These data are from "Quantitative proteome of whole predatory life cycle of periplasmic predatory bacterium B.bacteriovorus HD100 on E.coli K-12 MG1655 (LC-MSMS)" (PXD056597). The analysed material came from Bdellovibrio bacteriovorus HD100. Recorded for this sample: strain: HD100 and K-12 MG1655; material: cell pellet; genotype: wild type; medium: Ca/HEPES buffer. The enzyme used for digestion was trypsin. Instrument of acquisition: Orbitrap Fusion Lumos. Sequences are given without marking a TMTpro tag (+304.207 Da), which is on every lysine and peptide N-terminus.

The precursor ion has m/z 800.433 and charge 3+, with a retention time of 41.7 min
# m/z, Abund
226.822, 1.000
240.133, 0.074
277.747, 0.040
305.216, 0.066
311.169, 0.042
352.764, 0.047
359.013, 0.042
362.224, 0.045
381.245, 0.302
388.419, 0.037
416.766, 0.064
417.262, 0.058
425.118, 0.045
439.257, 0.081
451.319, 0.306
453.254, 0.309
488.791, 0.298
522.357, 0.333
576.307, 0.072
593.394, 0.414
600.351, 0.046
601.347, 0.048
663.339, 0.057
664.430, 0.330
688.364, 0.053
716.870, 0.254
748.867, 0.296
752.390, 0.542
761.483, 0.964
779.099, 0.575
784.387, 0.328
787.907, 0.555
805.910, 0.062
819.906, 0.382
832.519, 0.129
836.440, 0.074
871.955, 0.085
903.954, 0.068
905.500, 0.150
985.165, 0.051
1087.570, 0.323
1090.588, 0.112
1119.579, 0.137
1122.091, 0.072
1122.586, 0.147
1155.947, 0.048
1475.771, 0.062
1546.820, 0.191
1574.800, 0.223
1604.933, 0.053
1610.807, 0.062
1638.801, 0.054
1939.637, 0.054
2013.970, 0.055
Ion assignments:
  451.319 y_1+ +K
  522.357 y_2+ +A
  593.394 y_3+ +A
  664.430 y_4+ +A
  761.483 y_5+ +P
  381.245 y_5++
  832.519 y_6+ +A
  416.766 y_6++
  905.500 b_5+
  453.254 b_5++
  576.307 b_7++ +VM[+15.9949]
  663.339 b_9++ +SS
  748.867 b_12++ +GGG
  784.387 b_13++ +A
  1638.801 b_14+ +A
  819.906 b_14++
  903.954 b_16++ +PA
  1574.800 b_14-CH4SO+
  1610.807 a_14+
  779.099 prec-CH4SO+++
  240.133 int(AAP)
  311.169 int(AAPA)
  305.216 tag ion
Proposed sequence: VTREDVM[+15.9949]SSGGGAAPAAAK (99%)
Explained intensity: 54% | Protein's organism: Bdellovibrio bacteriovorus | Precursor neutral mass: 2398.277 Da | Order not shown by the fragments: V1-D5, V6-M7